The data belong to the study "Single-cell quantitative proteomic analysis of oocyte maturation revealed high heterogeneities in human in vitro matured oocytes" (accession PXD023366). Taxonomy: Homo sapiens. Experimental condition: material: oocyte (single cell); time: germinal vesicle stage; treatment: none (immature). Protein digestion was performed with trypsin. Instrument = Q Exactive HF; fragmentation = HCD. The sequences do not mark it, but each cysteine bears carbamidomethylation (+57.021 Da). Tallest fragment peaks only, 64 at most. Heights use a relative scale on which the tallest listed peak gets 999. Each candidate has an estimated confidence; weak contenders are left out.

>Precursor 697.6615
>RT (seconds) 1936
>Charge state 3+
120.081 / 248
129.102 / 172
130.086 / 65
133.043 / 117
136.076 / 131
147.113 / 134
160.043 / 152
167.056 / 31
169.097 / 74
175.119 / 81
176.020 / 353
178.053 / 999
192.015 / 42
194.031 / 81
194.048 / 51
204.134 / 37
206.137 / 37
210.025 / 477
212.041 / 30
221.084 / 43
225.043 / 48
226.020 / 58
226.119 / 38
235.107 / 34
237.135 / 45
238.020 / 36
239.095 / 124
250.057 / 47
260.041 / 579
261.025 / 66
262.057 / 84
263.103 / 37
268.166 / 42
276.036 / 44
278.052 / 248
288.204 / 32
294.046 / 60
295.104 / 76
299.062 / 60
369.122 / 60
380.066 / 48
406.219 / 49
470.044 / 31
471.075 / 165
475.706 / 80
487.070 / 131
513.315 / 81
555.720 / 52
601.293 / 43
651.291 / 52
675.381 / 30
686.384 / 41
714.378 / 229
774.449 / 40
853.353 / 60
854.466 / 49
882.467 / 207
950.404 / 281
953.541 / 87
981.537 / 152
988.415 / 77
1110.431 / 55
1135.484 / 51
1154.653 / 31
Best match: REVESLPAVCPSDGCTWK
Chance of being right: 99%
PTMs: only the fixed ones
Error: +3.1 ppm
Cleavages seen: 9 of 17
From protein: TNF receptor-associated factor 2 (TRAF2, Q12933)
Measured neutral mass: 2089.963 Da
Peak labels: 129.102: y1-H2O | 130.086: y1-NH3 | 133.043: imm. C(cam) | 147.113: y1 | 268.166: int PAV | 406.219: b7++ | 475.706: y8++ | 555.720: y9++ | 601.293: b5 | 651.291: y5 | 686.384: a6 | 714.378: b6 | 853.353: y7 | 882.467: b8 | 950.404: y8 | 953.541: a9 | 981.537: b9 | 1110.431: y9